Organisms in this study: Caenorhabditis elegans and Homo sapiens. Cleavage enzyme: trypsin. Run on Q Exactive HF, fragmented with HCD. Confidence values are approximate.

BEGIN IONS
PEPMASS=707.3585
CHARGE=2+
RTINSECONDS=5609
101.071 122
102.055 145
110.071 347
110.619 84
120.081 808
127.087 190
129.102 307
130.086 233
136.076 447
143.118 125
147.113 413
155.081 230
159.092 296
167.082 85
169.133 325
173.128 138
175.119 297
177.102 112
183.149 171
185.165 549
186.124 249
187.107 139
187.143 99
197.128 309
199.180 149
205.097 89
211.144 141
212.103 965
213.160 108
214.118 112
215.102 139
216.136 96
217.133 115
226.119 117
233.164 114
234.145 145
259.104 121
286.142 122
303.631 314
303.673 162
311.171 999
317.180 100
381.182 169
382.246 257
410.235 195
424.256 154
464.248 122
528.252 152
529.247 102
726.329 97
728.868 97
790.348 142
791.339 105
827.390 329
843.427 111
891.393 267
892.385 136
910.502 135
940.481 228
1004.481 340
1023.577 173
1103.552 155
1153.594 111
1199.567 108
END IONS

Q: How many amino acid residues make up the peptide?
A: It contains 12 residues.

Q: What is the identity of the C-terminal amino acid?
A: Lysine (K).

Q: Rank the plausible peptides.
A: VPNVLTFDFM[+15.9949]SK, 99%

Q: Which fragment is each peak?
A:
147.113	y1
234.145	y2
381.182	y3
528.252	y4
790.348	y6
891.393	y7
1004.481	y8
1103.552	y9
197.128	b2
311.171	b3
410.235	b4
129.102	y1-H2O
130.086	y1-NH3
216.136	y2-H2O
317.180	y3-CH4SO
464.248	y4-CH4SO
827.390	y7-CH4SO
940.481	y8-CH4SO
1153.594	y10-CH4SO
1199.567	y10-H2O
169.133	a2
382.246	a4
424.256	PNVL internal
120.081	F immonium

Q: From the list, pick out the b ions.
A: b2, b3 and b4.

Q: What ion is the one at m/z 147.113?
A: You are looking at y1 at m/z 147.113, which corresponds to the last residue (K), charge 1+.

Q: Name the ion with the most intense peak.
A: The ion at m/z 311.171 is b3, corresponding to the first 3 residues (VPN), charge 1+.